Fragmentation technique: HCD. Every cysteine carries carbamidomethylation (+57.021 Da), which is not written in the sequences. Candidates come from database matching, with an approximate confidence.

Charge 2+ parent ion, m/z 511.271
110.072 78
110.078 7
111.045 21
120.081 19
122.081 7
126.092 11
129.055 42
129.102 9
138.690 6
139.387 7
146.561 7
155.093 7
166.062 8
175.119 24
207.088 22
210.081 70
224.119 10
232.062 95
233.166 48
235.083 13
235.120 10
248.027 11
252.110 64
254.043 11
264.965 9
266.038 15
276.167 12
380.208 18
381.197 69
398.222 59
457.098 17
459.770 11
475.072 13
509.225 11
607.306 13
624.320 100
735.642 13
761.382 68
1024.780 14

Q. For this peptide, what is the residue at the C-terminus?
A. Arginine, R.

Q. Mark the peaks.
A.
175.12	y1 +R
276.17	y2 +T
624.32	y5 +NPH
761.38	y6 +H
381.20	y6^2
398.22	b3 +FIH
607.31	y5-NH3
380.21	b3-H2O
233.17	a2
235.12	int PH
252.11	int HN
110.07	Imm-H
120.08	Imm-F

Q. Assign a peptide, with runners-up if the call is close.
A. FIHNPHTR [highly likely, 90%]

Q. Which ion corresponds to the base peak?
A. m/z 624.320 is labelled y5, which refers to the last 5 residues (NPHTR), charge 1+.

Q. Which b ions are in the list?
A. b3.

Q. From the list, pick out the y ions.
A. y1, y2, y5 and y6.

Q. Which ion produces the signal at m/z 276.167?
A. At m/z 276.167: y2, corresponding to the last 2 residues (TR), charge 1+.